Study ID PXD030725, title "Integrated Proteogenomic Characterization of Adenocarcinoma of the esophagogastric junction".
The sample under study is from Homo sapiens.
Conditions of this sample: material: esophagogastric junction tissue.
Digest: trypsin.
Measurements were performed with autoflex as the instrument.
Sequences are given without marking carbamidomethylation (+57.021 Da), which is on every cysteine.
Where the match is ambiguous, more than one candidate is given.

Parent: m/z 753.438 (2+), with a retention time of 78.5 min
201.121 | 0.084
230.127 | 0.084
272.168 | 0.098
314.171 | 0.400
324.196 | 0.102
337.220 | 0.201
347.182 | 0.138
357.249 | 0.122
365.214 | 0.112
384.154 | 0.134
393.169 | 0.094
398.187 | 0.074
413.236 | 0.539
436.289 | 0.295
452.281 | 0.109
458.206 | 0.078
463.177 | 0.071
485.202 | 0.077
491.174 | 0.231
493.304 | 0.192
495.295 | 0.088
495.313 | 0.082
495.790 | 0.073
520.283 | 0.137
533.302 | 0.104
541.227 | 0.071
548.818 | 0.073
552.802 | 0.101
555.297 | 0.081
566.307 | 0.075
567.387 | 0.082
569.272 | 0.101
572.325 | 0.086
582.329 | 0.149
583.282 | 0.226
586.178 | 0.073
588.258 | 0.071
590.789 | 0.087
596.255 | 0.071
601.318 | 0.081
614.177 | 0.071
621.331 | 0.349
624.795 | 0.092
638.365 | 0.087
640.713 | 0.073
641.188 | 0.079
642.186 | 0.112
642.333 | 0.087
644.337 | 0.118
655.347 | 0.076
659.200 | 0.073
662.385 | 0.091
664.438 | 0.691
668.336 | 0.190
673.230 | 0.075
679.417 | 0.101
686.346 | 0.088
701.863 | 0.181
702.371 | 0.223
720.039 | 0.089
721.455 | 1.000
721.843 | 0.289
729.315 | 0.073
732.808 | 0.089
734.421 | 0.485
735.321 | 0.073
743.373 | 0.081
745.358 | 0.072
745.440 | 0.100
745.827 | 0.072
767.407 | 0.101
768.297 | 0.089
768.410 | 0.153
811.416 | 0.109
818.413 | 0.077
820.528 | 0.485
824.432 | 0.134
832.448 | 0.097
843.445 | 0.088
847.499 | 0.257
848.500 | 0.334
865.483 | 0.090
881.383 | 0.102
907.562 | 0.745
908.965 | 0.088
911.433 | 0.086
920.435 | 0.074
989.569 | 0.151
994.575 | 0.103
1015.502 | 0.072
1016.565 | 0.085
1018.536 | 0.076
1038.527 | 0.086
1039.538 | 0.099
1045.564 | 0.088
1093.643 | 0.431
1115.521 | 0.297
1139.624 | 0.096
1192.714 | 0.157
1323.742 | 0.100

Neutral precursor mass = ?
M = (m/z − 1.00728) × 2 = 1504.861 Da.

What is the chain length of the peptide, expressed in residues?
It has 14 residues.

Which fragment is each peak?
y_7	721.455
y_9	907.562
y_6	664.438
b_4	413.236
y_8	820.528
y_10	1093.643
b_3	314.171
PPLK internal	436.289
b_6-H2O	668.336
y_11	1192.714
b_8-H2O	824.432
y_3	357.249
b_7-H2O	767.407
b_6	686.346
y_5	567.387
b_10-H2O	1018.536

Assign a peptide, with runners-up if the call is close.
ALEVWSVGPPLKPL
Match confidence: 0.99
Other candidates: nothing close

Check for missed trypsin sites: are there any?
Zero.